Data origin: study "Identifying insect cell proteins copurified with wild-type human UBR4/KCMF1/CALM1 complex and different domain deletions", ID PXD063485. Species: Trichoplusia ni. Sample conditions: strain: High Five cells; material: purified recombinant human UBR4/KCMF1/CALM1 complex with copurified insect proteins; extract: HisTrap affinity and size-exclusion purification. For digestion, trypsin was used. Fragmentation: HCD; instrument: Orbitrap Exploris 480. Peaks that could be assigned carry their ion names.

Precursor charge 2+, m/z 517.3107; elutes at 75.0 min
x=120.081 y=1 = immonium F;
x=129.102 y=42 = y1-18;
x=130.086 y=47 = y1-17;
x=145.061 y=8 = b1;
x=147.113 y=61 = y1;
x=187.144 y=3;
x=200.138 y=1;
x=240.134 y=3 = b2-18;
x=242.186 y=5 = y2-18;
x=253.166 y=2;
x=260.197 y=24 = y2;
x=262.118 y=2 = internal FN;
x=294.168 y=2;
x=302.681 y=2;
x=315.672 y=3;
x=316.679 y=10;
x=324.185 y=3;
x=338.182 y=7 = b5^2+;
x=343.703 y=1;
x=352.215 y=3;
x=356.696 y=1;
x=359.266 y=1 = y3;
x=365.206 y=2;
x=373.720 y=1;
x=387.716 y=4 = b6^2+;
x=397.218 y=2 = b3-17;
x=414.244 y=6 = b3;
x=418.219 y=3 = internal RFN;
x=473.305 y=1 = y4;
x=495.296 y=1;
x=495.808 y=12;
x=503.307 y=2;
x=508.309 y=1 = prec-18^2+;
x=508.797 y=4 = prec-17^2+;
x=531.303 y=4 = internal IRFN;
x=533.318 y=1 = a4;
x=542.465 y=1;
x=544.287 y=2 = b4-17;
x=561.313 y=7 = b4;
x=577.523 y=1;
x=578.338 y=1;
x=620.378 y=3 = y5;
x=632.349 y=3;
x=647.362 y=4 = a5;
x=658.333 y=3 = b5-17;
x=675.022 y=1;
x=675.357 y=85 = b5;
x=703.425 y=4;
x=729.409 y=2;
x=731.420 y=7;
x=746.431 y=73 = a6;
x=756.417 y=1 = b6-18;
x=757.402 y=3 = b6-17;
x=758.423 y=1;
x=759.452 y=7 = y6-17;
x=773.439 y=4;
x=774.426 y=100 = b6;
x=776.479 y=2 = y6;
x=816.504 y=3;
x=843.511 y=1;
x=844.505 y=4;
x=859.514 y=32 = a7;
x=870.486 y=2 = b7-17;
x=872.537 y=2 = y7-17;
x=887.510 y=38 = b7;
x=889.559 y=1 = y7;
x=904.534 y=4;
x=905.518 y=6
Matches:
1. [Carbamyl]-TIRFNVLK [highly likely]
PTMs: carbamylation on the N-terminus
Theoretical neutral mass: 1032.6080 Da
Intensity explained: 86%
Bonds covered: 7 of 7
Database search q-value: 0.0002
Protein's organism: Trichoplusia ni